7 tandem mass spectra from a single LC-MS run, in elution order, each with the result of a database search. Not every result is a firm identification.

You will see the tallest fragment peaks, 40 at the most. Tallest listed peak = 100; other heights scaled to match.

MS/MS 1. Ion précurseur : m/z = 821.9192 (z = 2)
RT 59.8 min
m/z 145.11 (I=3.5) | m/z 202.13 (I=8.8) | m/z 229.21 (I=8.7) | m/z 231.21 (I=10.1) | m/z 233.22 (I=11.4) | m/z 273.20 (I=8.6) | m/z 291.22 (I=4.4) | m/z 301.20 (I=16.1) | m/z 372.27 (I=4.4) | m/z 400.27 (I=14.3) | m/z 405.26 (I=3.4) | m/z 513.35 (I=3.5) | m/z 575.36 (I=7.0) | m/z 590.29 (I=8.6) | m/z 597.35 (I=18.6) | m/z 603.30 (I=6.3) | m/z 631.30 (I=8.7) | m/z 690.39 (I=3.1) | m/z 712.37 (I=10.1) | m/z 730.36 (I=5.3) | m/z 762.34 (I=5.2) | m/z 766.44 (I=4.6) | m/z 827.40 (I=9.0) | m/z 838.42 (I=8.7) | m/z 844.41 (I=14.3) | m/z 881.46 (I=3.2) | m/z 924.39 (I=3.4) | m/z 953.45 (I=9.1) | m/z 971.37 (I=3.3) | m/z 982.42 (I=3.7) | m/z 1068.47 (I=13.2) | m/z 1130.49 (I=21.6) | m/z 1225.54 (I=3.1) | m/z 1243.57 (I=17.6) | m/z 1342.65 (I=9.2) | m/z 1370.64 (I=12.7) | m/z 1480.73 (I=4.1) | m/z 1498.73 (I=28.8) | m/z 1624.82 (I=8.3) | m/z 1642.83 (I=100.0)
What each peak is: y1 291.22; y3 405.26; y5 575.36; y6 690.39; y10 1130.49; y11 1243.57; y12 1342.65; b1 202.13; b2 301.20; b3 400.27; b4 513.35; b7 838.42; b8 953.45; b9 1068.47; a2 273.20; a3 372.27; p 1642.83; cleaved tag 145.11
Putative peptide: (itraq4)-GVVLGMDDDGIGGK(itraq4) plus a sodium ion in place of a proton (+21.982 Da), site not determined
Est. probability: 0.90
Competing matches: none

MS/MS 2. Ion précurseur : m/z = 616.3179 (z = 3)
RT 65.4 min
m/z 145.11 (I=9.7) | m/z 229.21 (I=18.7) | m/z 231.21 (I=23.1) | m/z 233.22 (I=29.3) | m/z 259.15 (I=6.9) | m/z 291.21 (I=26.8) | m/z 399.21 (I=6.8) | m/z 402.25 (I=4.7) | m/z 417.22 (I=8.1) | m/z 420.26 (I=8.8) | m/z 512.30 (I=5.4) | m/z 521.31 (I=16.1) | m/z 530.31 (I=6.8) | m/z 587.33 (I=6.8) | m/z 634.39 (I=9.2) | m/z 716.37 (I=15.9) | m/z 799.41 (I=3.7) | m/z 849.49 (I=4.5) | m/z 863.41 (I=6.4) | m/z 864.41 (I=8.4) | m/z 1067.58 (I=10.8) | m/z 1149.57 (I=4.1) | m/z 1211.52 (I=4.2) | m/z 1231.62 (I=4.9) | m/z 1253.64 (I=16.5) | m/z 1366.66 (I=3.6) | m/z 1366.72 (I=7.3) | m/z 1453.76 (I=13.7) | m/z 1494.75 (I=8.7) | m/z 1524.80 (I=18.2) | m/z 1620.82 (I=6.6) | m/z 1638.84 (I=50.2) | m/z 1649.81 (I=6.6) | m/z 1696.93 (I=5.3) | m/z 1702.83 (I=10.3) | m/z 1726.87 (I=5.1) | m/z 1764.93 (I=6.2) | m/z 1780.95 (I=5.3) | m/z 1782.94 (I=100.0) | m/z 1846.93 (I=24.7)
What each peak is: nothing assigned
Putative peptide: no confident match

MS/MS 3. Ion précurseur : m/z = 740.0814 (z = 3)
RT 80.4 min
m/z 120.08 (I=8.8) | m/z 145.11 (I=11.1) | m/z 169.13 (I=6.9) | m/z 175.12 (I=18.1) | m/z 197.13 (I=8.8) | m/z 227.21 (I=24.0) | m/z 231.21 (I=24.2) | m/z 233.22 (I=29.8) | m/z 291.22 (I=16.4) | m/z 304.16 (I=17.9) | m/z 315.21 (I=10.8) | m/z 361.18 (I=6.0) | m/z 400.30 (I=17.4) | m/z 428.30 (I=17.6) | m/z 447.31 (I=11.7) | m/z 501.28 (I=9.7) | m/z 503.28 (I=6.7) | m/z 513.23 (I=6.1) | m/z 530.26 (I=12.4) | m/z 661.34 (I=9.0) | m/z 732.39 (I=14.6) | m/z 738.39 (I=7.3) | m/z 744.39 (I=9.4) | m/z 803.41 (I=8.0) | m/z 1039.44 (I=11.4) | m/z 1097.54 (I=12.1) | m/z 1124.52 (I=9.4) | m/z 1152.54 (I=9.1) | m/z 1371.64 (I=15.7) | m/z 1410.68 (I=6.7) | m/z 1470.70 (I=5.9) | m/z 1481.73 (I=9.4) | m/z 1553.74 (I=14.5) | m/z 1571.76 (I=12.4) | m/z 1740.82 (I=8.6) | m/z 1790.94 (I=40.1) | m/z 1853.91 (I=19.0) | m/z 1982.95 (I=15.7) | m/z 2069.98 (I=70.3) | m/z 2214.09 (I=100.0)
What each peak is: y1 291.22; y3 447.31; y12 1410.68; y13 1481.73; y16 1790.94; b2 315.21; b3 428.30; a3 400.30; cleaved tag 145.11
Putative peptide: (itraq4)-LGIPVIAVVDTNNSPDGVK(itraq4), carrying a sodium ion in place of a proton (+21.982 Da) at an undetermined site
Est. probability: 0.40
Competing matches: another sequence or form [0.60]

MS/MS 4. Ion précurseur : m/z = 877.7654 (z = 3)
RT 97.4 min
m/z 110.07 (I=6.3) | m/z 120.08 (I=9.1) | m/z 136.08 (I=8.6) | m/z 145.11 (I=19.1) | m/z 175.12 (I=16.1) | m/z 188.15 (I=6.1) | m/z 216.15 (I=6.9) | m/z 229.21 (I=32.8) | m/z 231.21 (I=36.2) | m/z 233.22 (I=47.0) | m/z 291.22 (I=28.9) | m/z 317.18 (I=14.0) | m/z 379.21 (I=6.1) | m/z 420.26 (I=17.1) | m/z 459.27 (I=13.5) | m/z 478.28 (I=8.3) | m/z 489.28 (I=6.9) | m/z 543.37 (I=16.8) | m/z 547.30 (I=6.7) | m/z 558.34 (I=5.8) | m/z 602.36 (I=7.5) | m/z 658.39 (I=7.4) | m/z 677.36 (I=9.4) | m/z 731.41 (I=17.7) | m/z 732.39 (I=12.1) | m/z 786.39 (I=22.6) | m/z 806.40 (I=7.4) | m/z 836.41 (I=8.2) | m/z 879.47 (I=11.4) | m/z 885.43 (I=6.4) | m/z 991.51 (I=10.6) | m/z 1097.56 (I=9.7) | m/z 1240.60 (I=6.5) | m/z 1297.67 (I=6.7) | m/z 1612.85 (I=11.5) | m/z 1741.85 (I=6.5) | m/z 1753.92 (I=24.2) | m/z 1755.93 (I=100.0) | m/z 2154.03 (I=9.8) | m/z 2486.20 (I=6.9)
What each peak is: y2 420.26; y5 677.36; y20 2154.03; b1 216.15; b2 379.21; b3 478.28; b15 1741.85; y15-NH3++ 836.41; b4-H2O 547.30; a1 188.15; immonium Y 136.08; cleaved tag 145.11
Putative peptide: (itraq4)-AYVSLADGQELDLEAAAAAADK(itraq4)E, carrying a sodium ion in place of a proton (+21.982 Da) at an undetermined site
Est. probability: 0.40
Competing matches: another sequence or form [0.60]

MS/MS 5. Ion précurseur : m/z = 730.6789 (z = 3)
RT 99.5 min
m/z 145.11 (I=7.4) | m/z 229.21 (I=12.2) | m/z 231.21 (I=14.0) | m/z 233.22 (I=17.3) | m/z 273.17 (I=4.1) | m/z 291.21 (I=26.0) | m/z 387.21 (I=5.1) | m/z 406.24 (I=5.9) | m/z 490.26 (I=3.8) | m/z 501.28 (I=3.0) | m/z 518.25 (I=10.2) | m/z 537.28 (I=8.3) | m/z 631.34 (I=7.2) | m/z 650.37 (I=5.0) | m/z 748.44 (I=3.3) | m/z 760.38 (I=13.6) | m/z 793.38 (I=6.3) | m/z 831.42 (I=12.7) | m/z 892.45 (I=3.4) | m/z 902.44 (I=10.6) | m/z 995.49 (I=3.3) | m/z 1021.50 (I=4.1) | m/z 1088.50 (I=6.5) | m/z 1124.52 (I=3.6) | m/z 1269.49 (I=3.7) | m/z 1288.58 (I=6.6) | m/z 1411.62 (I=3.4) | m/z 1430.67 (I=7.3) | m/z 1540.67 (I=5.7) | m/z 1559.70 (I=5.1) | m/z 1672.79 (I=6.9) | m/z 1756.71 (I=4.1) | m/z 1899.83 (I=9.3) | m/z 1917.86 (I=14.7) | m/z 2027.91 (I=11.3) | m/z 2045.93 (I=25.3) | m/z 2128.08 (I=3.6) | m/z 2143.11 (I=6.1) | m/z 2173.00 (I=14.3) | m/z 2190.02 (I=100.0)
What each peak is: y1 291.21; y2 406.24; y3 537.28; y4 650.37; y7 995.49; y10 1288.58; y12 1430.67; y13 1559.70; y14 1672.79; y16 1917.86; b1 273.17; b2 387.21; b3 518.25; b4 631.34; b5 760.38; b6 831.42; b7 902.44; b9 1124.52; b12 1411.62; b13 1540.67; b16 1899.83; a3 490.26; p 2190.02; cleaved tag 145.11
Putative peptide: (itraq4)-QNMIEAAAEASEELMDK(itraq4) with a sodium ion in place of a proton (+21.982 Da); the site is not settled
Est. probability: 0.90
Competing matches: none
Species: Neisseria gonorrhoeae

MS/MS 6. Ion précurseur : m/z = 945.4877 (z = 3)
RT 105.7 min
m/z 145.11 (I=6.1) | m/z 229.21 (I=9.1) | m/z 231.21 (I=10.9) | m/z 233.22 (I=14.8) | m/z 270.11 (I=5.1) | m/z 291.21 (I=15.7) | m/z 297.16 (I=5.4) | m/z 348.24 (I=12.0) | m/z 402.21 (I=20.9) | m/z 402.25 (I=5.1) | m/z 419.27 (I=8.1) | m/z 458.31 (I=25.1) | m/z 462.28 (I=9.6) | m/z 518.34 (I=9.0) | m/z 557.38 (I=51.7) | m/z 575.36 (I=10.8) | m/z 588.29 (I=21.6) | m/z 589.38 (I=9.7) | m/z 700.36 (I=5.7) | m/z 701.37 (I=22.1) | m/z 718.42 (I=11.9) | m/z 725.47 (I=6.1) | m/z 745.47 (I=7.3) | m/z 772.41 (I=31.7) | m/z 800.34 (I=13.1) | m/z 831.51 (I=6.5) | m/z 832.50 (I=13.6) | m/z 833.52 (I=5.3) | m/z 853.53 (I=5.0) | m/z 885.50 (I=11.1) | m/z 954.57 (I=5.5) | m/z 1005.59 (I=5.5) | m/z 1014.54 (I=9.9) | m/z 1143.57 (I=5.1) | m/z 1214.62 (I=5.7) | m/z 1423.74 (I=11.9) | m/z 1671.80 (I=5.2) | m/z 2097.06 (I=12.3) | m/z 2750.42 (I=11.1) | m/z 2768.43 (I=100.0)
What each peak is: y1 291.21; y2 348.24; y3 462.28; y4 575.36; y6 745.47; y7 832.50; b3 402.21; b4 588.29; b5 701.37; b6 772.41; b7 885.50; b8 1014.54; b10 1214.62; cleaved tag 145.11
Putative peptide: (itraq4)-AADWIALEEAM(ox)EN(deam)GNILSGIINGK(itraq4)
Est. probability: 0.70
Competing matches: (itraq4)-AADWIALEEAM(ox)ENGN(deam)ILSGIINGK(itraq4) [0.15]

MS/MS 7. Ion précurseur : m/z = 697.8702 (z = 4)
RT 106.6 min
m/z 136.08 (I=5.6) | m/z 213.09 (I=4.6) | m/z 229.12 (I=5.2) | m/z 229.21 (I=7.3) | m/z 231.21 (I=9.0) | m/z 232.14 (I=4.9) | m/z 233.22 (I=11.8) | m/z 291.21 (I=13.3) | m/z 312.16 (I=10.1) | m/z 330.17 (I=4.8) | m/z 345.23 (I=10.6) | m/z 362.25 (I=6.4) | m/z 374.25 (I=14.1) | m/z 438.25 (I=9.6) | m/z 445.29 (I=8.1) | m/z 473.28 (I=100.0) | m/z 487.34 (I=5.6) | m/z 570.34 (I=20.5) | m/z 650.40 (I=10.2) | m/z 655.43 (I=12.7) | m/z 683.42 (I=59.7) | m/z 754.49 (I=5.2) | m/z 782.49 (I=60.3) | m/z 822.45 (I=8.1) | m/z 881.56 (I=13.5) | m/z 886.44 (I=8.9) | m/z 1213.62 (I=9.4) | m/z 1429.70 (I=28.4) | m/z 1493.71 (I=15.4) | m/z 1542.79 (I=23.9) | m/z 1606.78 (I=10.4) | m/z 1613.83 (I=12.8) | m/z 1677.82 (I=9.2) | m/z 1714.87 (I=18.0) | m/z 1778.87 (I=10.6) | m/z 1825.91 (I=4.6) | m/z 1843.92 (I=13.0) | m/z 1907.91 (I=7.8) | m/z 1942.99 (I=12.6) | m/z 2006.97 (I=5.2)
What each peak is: y1 291.21; y2 438.25; y6 886.44; y11 1493.71; y12 1606.78; y13 1677.82; y14 1778.87; y15 1907.91; y16 2006.97; b1 232.14; b2 345.23; b3 473.28; b4 570.34; b5 683.42; b6 782.49; b7 881.56; y2-CH4SO 374.25; y3-CH4SO 487.34; y4-CH4SO 650.40; y6-CH4SO 822.45; y11-CH4SO 1429.70; y12-CH4SO 1542.79; y13-CH4SO 1613.83; y14-CH4SO 1714.87; y15-CH4SO 1843.92; y16-CH4SO 1942.99; y20-H2O++ 1213.62; a3 445.29; a5 655.43; a6 754.49; int(VE) 229.12; int(VET-H2O) 312.16; int(VET) 330.17; immonium Y 136.08
Putative peptide: (itraq4)-SIQPLVVETAISEIQQGDYLM(ox)K(itraq4) plus a sodium ion in place of a proton (+21.982 Da), site not determined
Est. probability: 0.90
Competing matches: none

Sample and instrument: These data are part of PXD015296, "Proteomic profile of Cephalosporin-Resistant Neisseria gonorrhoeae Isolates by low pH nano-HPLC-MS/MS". The sample under study is from Neisseria gonorrhoeae. The study compares the whole-cell proteomes of three extended-spectrum cephalosporin-resistant Neisseria gonorrhoeae clinical isolates with the susceptible reference strain ATCC 49226 to explore resistance mechanisms. All four strains were labelled with iTRAQ 4plex, mixed, and fractionated by high-pH reversed-phase chromatography before low-pH nano-LC-MS/MS. Recorded for this sample: material: cells; medium: GC agar; time: 20 h growth; extract: whole-cell lysate, tryptic peptides; itraq channels: reference strain ATCC 49226 (114) and three cephalosporin-resistant clinical isolates (115, 116, 117). enzyme=trypsin. Measured on Q Exactive.